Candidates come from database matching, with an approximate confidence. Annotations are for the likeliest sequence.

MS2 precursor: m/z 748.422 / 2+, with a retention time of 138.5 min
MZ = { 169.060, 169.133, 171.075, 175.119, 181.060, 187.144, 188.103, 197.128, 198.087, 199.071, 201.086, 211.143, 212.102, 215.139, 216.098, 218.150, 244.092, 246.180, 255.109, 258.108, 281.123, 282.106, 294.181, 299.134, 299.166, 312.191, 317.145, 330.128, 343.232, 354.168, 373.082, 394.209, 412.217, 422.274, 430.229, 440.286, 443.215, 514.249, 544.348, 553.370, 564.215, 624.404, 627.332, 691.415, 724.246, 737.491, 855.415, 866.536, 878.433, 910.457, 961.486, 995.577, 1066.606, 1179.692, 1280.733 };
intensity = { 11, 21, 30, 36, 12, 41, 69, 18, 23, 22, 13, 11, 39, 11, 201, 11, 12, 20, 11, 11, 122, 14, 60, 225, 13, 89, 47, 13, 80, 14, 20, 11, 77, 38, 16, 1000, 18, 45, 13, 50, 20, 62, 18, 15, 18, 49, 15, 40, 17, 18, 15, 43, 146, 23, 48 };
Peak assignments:
440.286 → y4+
299.134 → b3-H2O+
216.098 → b2+
1066.606 → y10+
343.232 → y3+
412.217 → b4-H2O+
188.103 → a2+
624.404 → y6+
294.181 → internal PPV
553.370 → y5+
737.491 → y7+
1280.733 → y12+
317.145 → b3+
995.577 → y9+
187.144 → internal TI-CO
866.536 → y8+
422.274 → y4-H2O+
198.087 → b2-H2O+
1179.692 → y11+
199.071 → b2-NH3+
169.133 → internal PV-CO
246.180 → y2+
197.128 → internal PV
443.215 → internal IAEE
430.229 → b4+
855.415 → b8-NH3+
201.086 → internal AE
330.128 → internal AEE
215.139 → internal TI
211.143 → internal LP
ID: NTTIAEELALPPVK
Estimated probability: 0.99
PTMs: none; Molecular formula: C67H114N16O22; Intensity explained: 80%; Bonds covered: 11 of 13; Protein match: Iron-sulfur cluster assembly scaffold protein IscU (iscU, Q9HXI9); Species: Pseudomonas aeruginosa; Stretches of unproven order: N1-T2, V13-K14

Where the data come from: The sample was taken from Pseudomonas aeruginosa PAO1. Recorded for this sample: material: cells; medium: M9 minimal medium; time: 16 h (mid-log phase). The protein sample was treated with trypsin for digestion. Acquired on Q Exactive.